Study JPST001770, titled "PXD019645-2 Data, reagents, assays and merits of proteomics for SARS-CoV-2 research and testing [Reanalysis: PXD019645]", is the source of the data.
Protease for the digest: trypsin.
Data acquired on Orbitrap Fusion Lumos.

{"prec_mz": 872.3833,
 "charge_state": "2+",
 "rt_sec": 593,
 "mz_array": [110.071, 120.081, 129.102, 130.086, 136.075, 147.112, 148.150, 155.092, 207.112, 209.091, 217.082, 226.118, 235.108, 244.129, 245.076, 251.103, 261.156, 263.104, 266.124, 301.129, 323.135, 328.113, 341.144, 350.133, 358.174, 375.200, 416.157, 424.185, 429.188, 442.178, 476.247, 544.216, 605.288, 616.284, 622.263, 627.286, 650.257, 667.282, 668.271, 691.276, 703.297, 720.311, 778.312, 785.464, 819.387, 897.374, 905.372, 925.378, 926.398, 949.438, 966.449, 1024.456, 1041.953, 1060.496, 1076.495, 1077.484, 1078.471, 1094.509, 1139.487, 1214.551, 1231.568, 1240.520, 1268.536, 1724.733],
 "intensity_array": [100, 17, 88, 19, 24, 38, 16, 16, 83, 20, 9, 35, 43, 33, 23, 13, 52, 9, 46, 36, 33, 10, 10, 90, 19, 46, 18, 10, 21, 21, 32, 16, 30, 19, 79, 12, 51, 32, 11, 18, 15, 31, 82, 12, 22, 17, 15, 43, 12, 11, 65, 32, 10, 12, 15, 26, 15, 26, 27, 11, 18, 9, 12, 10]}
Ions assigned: 147.112 (y1); 261.156 (y2); 375.200 (y3); 476.247 (y4); 605.288 (y5); 720.311 (y6); 819.387 (y7); 966.449 (y8); 1094.509 (y9); 1231.568 (y10); 616.284 (y10^2); 235.108 (b2); 350.133 (b3); 650.257 (b5); 778.312 (b6); 925.378 (b7); 1024.456 (b8); 1139.487 (b9); 1268.536 (b10); 129.102 (y1-18); 130.086 (y1-17); 244.129 (y2-17); 358.174 (y3-17); 703.297 (y6-17); 949.438 (y8-17); 1076.495 (y9-18); 1077.484 (y9-17); 1214.551 (y10-17); 207.112 (a2); 622.263 (a5); 1240.520 (a10); 217.082 (internal DE-28); 245.076 (internal DE); 263.104 (internal FD); 266.124 (internal HQ); 301.129 (internal YH); 416.157 (internal DYH); 429.188 (internal YHQ); 544.216 (internal DYHQ); 110.071 (imm(H)); 120.081 (imm(F)); 136.075 (imm(Y))
Sequences that fit: {"SFDYHQFVDETNNK": "99%"}
Mods: none
Error: -0.9 ppm
Cleavages seen: 12 of 13
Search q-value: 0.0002
Neutral mass: 1742.752 Da